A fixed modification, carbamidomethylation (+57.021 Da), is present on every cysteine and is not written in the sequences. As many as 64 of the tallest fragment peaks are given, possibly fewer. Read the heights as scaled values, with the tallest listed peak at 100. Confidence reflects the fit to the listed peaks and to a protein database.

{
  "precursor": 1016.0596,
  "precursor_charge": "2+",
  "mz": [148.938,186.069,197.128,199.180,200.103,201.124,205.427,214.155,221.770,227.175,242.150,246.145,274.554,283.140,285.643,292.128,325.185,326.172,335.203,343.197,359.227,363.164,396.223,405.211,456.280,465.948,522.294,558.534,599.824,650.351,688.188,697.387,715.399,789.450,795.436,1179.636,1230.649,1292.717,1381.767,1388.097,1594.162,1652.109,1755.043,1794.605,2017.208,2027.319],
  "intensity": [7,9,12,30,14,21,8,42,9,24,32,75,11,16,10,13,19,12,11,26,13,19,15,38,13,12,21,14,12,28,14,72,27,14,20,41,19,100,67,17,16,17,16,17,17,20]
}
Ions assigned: [(246.145, "y2"), (359.227, "y3"), (522.294, "y4"), (650.351, "y5"), (242.150, "b2"), (343.197, "b3"), (456.280, "b4"), (715.399, "b7"), (1381.767, "b14"), (325.185, "b3-H2O"), (326.172, "b3-NH3"), (697.387, "b7-H2O"), (1179.636, "b12-H2O"), (1292.717, "b13-H2O"), (214.155, "a2"), (199.180, "int LI-CO"), (200.103, "int AQ"), (201.124, "int IS"), (227.175, "int LI"), (283.140, "int PAN"), (292.128, "int QY"), (363.164, "int AQY"), (396.223, "int PANI"), (405.211, "int QYL")]
Top hit: QITITGTPANISLAQYLIN
Confidence: probable, 90%
Calculated mass: 2030.1048 Da | Precursor error: -0.1 ppm | Share of listed intensity explained: 72% | Protein's organism: Mus musculus | Peptide ends: one end was not made by the enzyme | Residues the ladder does not order: Q1-I2, T5-T7, P8-A14, I18-N19

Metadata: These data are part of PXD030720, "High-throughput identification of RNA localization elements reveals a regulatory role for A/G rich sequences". Sample organism: Mus musculus. Conditions of this sample: material: RNA pull-down eluate from differentiated neuronal cell lysate; extract: desthiobiotinylated RNA affinity purification. Cleavage enzyme: trypsin. These spectra were measured on Q Exactive HF. Peaks come from MaxQuant's processed lists, in which most multiply charged fragments are given as 1+.